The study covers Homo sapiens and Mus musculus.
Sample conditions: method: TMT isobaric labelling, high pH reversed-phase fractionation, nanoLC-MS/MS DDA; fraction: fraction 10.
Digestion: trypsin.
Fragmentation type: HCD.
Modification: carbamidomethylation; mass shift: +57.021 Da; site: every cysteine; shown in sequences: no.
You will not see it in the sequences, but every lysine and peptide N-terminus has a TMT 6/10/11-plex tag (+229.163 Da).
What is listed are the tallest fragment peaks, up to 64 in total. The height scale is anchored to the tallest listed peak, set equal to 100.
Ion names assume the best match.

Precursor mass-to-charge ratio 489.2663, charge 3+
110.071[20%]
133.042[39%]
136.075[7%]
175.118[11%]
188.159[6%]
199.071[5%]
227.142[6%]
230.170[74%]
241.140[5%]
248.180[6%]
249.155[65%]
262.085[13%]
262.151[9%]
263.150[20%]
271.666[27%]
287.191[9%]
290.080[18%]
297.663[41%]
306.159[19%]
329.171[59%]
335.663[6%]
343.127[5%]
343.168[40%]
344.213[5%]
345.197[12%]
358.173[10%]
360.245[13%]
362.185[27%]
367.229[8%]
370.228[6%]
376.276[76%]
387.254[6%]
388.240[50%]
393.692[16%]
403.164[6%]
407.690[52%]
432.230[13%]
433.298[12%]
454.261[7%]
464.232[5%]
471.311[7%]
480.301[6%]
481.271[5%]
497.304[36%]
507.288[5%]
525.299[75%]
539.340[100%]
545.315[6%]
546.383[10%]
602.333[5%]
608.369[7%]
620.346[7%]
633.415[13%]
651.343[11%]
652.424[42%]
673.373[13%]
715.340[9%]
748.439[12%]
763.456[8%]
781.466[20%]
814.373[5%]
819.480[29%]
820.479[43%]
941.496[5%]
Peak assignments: 376.276 [y1 +K], 539.340 [y2 +Y], 652.424 [y3 +L], 781.466 [y4 +E], 941.496 [y5 +C], 287.191 [b1 +G], 388.240 [b2 +T], 525.299 [b3 +H], 263.150 [b3^2], 343.168 [b4^2 +C], 814.373 [b5 +E], 407.690 [b5^2], 464.232 [b6^2 +L], 763.456 [y4-18], 370.228 [b2-18], 507.288 [b3-18], 360.245 [a2], 497.304 [a3], 262.085 [int CE-28], 290.080 [int CE], 403.164 [int CEL], 110.071 [H immonium], 133.042 [C(cam) immonium], 136.075 [Y immonium], 230.170 [tag ion]
Plausible peptides:
1) GTHCELYK [0.99]
Precursor error: -2.1 ppm; Intensity explained: 57%; Cleavages seen: 7 of 7; Residues whose order the peaks leave open: none